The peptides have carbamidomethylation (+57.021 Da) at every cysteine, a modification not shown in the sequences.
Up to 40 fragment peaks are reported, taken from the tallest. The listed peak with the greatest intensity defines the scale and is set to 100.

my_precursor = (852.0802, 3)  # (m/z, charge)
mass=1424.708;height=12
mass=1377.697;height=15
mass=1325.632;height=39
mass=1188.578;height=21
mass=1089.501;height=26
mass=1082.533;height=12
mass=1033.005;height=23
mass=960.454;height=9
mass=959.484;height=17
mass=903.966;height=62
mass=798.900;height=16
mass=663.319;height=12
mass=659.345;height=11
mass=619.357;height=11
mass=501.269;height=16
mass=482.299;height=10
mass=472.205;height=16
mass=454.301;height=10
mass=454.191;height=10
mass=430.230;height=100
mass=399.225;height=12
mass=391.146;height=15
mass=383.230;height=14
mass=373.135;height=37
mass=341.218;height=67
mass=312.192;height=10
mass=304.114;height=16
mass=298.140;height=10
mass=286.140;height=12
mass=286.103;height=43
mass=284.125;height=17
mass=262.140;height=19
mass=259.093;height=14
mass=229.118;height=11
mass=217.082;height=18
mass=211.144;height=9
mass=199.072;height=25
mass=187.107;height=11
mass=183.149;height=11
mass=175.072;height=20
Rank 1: SSESVEEPITAVHVEATESAAPADK - near certain, 99%
Chemical formula: C107H172N28O44 | Calculated monoisotopic mass: 2553.2082 Da | Mass error: +4.1 ppm | Cleavages seen: 15 of 24 | Protein's organism: Caenorhabditis elegans | Observed mass: 2553.219 Da | Cleavage: one end was not made by the enzyme
Explained peaks: b2 at 175.072, int. PI-CO at 183.149, int. SV at 187.107, int. SE-H2O at 199.072, int. PI at 211.144, int. SE at 217.082, int. VE at 229.118, int. EE at 259.093, y2 at 262.140, int. PAD at 284.125, b3-H2O at 286.103, b3 at 304.114, int. PIT at 312.192, b4-H2O at 373.135, int. PITA at 383.230, b4 at 391.146, y4 at 430.230, b5-H2O at 472.205, int. PITAV at 482.299, y5 at 501.269, int. PITAVH at 619.357, y7 at 659.345, y13++ at 663.319, y16++ at 798.900, y18++ at 903.966, y19-H2O++ at 959.484, y10 at 960.454, y20++ at 1033.005, y21++ at 1082.533, y11 at 1089.501, y12 at 1188.578, y13 at 1325.632, y14 at 1424.708

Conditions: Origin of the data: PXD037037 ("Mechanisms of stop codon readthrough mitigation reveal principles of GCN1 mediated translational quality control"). Organisms in this study: Caenorhabditis elegans and Homo sapiens. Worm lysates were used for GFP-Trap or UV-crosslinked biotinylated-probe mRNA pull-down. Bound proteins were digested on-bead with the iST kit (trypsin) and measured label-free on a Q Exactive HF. The digest was prepared with trypsin. The peptide ions were fragmented by HCD; the mass spectrometer was Q Exactive HF.